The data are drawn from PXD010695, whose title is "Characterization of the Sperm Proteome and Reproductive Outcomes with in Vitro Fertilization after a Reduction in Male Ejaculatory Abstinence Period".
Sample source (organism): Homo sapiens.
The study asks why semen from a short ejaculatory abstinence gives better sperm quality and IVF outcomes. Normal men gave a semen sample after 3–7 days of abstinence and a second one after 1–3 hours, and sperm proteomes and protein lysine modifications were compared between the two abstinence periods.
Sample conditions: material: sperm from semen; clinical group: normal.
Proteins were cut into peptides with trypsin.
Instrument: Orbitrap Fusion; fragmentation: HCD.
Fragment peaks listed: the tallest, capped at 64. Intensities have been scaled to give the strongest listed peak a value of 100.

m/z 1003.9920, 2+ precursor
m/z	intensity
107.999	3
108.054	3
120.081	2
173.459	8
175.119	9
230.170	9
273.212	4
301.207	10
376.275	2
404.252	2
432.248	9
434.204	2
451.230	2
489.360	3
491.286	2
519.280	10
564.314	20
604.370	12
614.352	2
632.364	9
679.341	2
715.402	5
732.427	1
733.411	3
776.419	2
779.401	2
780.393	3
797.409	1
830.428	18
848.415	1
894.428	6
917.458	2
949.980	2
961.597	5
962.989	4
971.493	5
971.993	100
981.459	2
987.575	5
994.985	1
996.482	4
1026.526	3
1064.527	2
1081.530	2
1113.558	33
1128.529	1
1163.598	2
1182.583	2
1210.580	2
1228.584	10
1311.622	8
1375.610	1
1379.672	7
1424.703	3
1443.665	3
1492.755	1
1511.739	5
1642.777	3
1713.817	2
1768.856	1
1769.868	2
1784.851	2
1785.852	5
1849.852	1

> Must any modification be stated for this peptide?
Yes. What should be reported: a TMT 6/10/11-plex tag on the N-terminus, oxidation on M5 and deamidation on N6.

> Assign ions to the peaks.
175.119 y_1 +R; 451.230 y_3 +FE; 564.314 y_4 +I; 679.341 y_5 +D; 780.393 y_6 +T; 1026.526 y_8 +FV; 1113.558 y_9 +S; 1228.584 y_10 +N[+0.9840]; 1375.610 y_11 +M[+15.9949]; 301.207 b_1 +[+229.1629]-A; 432.248 b_2 +M; 519.280 b_3 +S; 632.364 b_4 +I; 779.401 b_5 +M[+15.9949]; 894.428 b_6 +N[+0.9840]; 981.459 b_7 +S; 1128.529 b_8 +F; 1443.665 b_11 +VTD; 434.204 y_3-NH3; 1424.703 y_12-CH4SO; 1511.739 y_13-CH4SO; 1642.777 y_14-CH4SO; 614.352 b_4-H2O; 715.402 b_5-CH4SO; 830.428 b_6-CH4SO; 917.458 b_7-CH4SO; 1064.527 b_8-CH4SO; 1163.598 b_9-CH4SO; 1210.580 b_9-NH3; 1311.622 b_10-NH3; 1379.672 b_11-CH4SO; 1492.755 b_12-CH4SO; 1768.856 b_14-CH4SO; 273.212 a_1; 404.252 a_2; 491.286 a_3; 604.370 a_4; 971.993 precursor-CH4SO²⁺; 994.985 precursor-H2O²⁺; 120.081 immonium F; 230.170 intact tag; 1769.868 b_14-CH4SO iso1

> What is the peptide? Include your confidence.
[+229.1629]-AMSIM[+15.9949]N[+0.9840]SFVTDIFER
ID confidence: 0.99

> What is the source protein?
Histone H2B type 1-A (H2BC1, Q96A08), residues 60 to 74.

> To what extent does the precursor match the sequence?
Referenced to the computed m/z of 1003.9919, the error is +0.1 ppm.